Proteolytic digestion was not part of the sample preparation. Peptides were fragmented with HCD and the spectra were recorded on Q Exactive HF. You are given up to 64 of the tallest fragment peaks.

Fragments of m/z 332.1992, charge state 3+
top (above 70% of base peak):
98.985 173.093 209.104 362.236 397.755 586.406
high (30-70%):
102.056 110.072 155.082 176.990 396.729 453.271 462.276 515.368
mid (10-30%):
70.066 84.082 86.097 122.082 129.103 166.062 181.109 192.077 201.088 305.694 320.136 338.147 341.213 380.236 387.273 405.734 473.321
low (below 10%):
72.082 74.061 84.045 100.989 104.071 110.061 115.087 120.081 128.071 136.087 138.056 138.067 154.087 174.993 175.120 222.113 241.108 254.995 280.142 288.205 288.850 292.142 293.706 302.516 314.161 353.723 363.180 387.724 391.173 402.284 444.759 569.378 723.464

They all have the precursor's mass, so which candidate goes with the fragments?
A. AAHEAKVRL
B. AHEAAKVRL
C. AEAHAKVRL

AEAHAKVRL (C).

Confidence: confident
What each peak is: y6++ at 362.236, a2+ at 173.093, y5+ at 586.406, int AH at 209.104, y7++ at 397.755, imm. H at 110.072, y8-H2O++ at 453.271, imm. E at 102.056, y8++ at 462.276, y4+ at 515.368, b2+ at 201.088, int EAH-H2O at 320.136, int AH-CO at 181.109, imm. L/I at 86.097, y3+ at 387.273, int EAH at 338.147, imm. K-NH3 at 84.082, imm. E-H2O at 84.045, int AHA at 280.142, imm. V at 72.082, y2+ at 288.205, y5-NH3+ at 569.378, y6-NH3++ at 353.723, y6+ at 723.464, b4-H2O+ at 391.173, y5++ at 293.706